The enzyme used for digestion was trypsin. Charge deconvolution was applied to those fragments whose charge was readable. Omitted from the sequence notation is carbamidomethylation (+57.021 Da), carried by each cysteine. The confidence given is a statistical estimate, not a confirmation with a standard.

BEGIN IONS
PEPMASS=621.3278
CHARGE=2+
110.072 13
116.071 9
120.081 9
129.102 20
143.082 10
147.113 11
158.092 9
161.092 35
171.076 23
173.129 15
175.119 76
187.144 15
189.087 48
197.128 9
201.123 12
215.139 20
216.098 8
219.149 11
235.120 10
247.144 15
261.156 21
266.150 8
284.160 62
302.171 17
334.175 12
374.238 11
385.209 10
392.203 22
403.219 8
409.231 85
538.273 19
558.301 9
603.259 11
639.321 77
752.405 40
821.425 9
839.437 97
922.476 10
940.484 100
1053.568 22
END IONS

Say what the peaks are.
  175.119 y1 +R
  409.231 y3 +PH
  538.273 y4 +E
  639.321 y5 +T
  752.405 y6 +L
  839.437 y7 +S
  940.484 y8 +T
  1053.568 y9 +L
  189.087 b2 +TS
  302.171 b3 +L
  403.219 b4 +T
  158.092 y1-NH3
  392.203 y3-NH3
  821.425 y7-H2O
  922.476 y8-H2O
  171.076 b2-H2O
  284.160 b3-H2O
  385.209 b4-H2O
  161.092 a2
  173.129 internal SL-CO
  187.144 internal LT-CO
  197.128 internal LT-H2O
  201.123 internal SL
  215.139 internal LT
  235.120 internal PH
  110.072 H immonium

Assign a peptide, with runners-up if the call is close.
#1 TSLTSLTEPHR, probability 0.99

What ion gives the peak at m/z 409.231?
The identity of the m/z 409.231 peak is y3: the last 3 residues (PHR), charge 1+.

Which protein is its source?
SFRICE_009718 (SFRICE_009718, A0A2H1VLI5, Spodoptera frugiperda), residues 479 to 489 (shared; other genes: 2).

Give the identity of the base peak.
m/z 940.484 is identified as y8, representing the last 8 residues (TSLTEPHR), charge 1+.